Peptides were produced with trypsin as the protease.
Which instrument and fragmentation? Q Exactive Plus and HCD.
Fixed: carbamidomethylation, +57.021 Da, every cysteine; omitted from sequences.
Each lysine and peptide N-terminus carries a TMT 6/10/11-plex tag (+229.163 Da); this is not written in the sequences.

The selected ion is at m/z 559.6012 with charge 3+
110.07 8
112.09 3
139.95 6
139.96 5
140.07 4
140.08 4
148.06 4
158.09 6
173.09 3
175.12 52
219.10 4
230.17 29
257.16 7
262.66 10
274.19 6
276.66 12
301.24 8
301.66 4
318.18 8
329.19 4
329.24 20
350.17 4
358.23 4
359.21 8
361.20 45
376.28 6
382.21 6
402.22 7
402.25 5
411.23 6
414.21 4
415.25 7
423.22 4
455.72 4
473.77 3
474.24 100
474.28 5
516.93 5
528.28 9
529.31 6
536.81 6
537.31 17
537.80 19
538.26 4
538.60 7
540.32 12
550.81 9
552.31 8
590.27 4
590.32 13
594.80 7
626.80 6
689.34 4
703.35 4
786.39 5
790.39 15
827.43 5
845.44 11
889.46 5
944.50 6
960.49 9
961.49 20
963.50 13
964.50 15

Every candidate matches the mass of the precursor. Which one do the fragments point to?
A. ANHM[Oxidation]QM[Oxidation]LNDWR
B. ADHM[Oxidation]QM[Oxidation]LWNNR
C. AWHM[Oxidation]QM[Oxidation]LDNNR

A, i.e. ANHM[Oxidation]QM[Oxidation]LNDWR. Number of matched b and y ions: 8 for A, 1 for B and 1 for C.

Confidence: 99%
Explained peaks:
immonium H	110.07
immonium R-NH3	112.09
y(1)-NH3	158.09
y(1)	175.12
intact tag	230.17
b(3)++	276.66
b(4)++	350.17
y(2)	361.20
b(2)	415.25
prec-CH4SO+++	538.26
prec-CH4SO+++ isotope	538.60
b(3)	552.31
y(4)	590.27
y(5)	703.35
y(6)-CH4SO	786.39